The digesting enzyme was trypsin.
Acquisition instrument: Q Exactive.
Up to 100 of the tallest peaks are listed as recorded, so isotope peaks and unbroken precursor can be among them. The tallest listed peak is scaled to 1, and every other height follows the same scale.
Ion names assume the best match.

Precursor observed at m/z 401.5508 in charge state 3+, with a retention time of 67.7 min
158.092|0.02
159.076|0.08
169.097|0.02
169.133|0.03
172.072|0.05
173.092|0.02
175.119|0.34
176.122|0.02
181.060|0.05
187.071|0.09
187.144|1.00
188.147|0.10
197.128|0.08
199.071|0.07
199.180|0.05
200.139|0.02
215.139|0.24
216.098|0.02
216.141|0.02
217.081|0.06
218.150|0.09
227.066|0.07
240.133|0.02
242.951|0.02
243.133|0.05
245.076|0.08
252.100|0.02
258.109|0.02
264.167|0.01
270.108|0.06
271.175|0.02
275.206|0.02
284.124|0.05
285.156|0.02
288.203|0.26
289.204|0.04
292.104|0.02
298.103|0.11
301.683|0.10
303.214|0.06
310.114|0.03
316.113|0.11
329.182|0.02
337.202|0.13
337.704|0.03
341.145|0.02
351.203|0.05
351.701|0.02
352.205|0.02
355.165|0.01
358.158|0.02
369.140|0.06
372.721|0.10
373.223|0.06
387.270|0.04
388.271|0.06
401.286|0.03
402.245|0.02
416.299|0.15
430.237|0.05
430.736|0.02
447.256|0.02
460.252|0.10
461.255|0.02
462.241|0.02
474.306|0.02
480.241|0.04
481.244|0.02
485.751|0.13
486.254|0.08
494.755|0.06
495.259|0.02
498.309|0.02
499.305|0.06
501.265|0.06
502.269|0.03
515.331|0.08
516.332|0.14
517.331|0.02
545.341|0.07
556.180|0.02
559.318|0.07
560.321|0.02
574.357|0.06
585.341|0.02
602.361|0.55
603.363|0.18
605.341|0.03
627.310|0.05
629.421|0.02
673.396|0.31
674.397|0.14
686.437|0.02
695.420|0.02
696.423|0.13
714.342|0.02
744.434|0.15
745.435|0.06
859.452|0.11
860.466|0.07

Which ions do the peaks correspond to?
| m/z | ion |
|---|---|
| 175.119 | y1 +R |
| 303.214 | y2 +K |
| 416.299 | y3 +L |
| 545.341 | y4 +E |
| 602.361 | y5 +G |
| 301.683 | y5²⁺ |
| 673.396 | y6 +A |
| 337.202 | y6²⁺ |
| 744.434 | y7 +A |
| 372.721 | y7²⁺ |
| 859.452 | y8 +D |
| 430.237 | y8²⁺ |
| 494.755 | y9²⁺ +E |
| 215.139 | b2 +TL |
| 158.092 | y1-NH3 |
| 200.139 | y3-NH3²⁺ |
| 264.167 | y4-H2O²⁺ |
| 585.341 | y5-NH3 |
| 485.751 | y9-H2O²⁺ |
| 197.128 | b2-H2O |
| 187.144 | a2 |
| 159.076 | int. DA-CO |
| 187.071 | int. DA |
| 217.081 | int. ED-CO |
| 227.066 | int. ED-H2O |
| 243.133 | int. LE |
| 245.076 | int. ED |
| 258.109 | int. DAA |
| 298.103 | int. EDA-H2O |
| 316.113 | int. EDA |
| 358.158 | int. LED |
| 176.122 | y1 iso1 |
| 188.147 | a2 iso1 |
| 216.141 | b2 iso1 |
| 337.704 | y6²⁺ iso1 |
| 373.223 | y7²⁺ iso1 |
| 430.736 | y8²⁺ iso1 |
| 486.254 | y9-H2O²⁺ iso1 |
| 495.259 | y9²⁺ iso1 |
| 603.363 | y5 iso1 |
| 674.397 | y6 iso1 |
| 745.435 | y7 iso1 |

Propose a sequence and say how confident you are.
TLEDAAGELKR (prob. 99%)

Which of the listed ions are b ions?
b2.

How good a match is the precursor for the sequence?
Calculated m/z 401.5507 implies an error of +0.3 ppm.

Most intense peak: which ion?
It is a2 at m/z 187.144: the first 2 residues (TL), charge 1+, minus CO.